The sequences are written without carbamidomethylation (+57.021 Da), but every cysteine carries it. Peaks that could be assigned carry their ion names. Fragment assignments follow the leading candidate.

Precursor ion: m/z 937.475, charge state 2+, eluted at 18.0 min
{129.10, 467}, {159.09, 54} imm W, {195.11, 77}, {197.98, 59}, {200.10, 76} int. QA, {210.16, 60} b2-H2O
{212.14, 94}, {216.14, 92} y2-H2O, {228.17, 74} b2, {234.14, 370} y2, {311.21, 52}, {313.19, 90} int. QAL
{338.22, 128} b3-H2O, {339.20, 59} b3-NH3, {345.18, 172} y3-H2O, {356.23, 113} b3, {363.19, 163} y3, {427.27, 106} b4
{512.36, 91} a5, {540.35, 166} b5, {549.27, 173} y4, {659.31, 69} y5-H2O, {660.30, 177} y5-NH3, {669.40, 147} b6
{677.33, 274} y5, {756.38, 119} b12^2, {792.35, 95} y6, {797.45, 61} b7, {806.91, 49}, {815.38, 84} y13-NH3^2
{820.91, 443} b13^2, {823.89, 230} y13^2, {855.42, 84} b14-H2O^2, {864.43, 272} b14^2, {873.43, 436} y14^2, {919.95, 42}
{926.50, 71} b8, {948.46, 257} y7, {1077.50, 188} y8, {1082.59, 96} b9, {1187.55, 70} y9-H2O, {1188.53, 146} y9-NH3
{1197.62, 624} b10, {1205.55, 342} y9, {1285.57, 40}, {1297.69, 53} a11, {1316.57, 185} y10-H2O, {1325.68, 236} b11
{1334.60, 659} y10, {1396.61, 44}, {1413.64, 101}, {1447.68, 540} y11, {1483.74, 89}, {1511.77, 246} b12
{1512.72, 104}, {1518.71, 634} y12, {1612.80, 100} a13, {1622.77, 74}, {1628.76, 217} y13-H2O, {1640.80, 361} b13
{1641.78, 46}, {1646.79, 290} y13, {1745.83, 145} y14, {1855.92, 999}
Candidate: KVQALEQERDQWESK
Confidence: confident
Modifications: none; Source protein: Tropomyosin (SMACR_07536, A0A8S9A0W7); Protein positions: 122-136; Taxon: Sordaria macrospora; Observed mass: 1872.935 Da; Order not fixed by the main ion series: none

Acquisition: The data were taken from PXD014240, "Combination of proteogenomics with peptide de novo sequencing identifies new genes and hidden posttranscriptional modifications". This one is from Sordaria macrospora. Protease used: trypsin.